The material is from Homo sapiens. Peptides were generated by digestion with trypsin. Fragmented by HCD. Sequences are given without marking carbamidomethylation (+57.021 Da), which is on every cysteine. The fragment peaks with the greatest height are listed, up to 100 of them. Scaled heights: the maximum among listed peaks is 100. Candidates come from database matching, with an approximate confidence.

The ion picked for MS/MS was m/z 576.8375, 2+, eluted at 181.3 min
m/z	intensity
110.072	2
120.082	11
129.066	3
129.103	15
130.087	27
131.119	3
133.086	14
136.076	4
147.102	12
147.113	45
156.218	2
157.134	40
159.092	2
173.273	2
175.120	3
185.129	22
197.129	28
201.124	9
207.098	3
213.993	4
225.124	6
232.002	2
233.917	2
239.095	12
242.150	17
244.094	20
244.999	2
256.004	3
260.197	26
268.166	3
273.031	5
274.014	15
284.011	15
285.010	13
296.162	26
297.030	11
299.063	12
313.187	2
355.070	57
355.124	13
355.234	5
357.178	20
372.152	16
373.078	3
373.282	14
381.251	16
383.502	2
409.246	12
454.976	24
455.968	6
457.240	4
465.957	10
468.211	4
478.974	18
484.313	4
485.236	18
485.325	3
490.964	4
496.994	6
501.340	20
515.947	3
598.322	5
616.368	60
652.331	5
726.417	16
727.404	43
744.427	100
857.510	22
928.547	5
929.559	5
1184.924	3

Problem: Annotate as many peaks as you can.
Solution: y1 = 147.11; y2 = 260.20; y3 = 373.28; y4 = 501.34; y5 = 616.37; y6 = 744.43; y7 = 857.51; y8 = 928.55; b2 = 225.12; b3 = 296.16; b4 = 409.25; b6 = 652.33; y1-18 = 129.10; y1-17 = 130.09; y4-17 = 484.31; y6-18 = 726.42; y6-17 = 727.40; a2 = 197.13; a3 = 268.17; a4 = 381.25; int(IA-28) = 157.13; int(IA) = 185.13; int(LQ) = 242.15; int(QD) = 244.09; int(ALQ) = 313.19; int(QLL) = 355.23; int(LQD) = 357.18; int(QDQ) = 372.15; int(LQDQ) = 485.24

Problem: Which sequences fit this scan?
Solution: [Gln->pyro-Glu]-QIALQDQLLK
Match confidence: 0.99

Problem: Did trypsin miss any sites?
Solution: None.